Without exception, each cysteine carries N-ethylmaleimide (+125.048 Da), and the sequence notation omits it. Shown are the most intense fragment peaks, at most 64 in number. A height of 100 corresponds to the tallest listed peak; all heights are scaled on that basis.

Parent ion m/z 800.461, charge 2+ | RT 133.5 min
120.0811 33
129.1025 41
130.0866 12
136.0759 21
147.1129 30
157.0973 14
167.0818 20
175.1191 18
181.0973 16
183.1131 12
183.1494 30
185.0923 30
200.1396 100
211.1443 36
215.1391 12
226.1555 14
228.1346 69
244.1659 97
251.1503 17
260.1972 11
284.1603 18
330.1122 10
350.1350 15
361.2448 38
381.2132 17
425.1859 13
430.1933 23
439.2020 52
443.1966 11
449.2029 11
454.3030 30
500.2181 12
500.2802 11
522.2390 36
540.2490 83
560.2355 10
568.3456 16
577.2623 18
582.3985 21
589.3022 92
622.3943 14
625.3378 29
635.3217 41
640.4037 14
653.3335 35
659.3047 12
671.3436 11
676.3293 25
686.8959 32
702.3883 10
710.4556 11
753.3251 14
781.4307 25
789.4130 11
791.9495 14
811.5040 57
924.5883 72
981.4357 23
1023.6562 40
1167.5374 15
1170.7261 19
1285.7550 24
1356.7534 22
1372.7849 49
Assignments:
120.0811	F immonium
129.1025	y1-H2O
130.0866	y1-NH3
147.1129	y1
183.1494	internal PI-CO
200.1396	a2
211.1443	internal PI
215.1391	internal IT
226.1555	y2-H2O
228.1346	b2
244.1659	y2
350.1350	internal SDF
430.1933	b4
449.2029	internal SDFV
454.3030	y4
560.2355	b5-NH3
577.2623	b5
582.3985	y5
659.3047	b6-NH3
676.3293	b6
686.8959	y12++
710.4556	y6
789.4130	b7
791.9495	parent-NH3++
811.5040	y7
924.5883	y8
1023.6562	y9
1170.7261	y10
1285.7550	y11
1356.7534	b12
1372.7849	y12
Best match: NLSDFVITQKPIPK (99%)
Mods: none; Molecular formula: C74H122N18O21; Calculated monoisotopic mass: 1598.9032 Da; Backbone bonds with an ion: 11 of 13; From protein: Short stop, isoform H (shot, A1Z9J3); Taxon: Drosophila melanogaster; Residues the ladder does not order: N1-L2, P11-I12

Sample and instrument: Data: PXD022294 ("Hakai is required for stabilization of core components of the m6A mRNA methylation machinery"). The sample material stems from Drosophila melanogaster. Experimental condition: strain: S2R+; material: cells; genotype: control knockdown (lacZ dsRNA). The protein sample was treated with trypsin for digestion. Acquisition: HCD on Q Exactive Plus.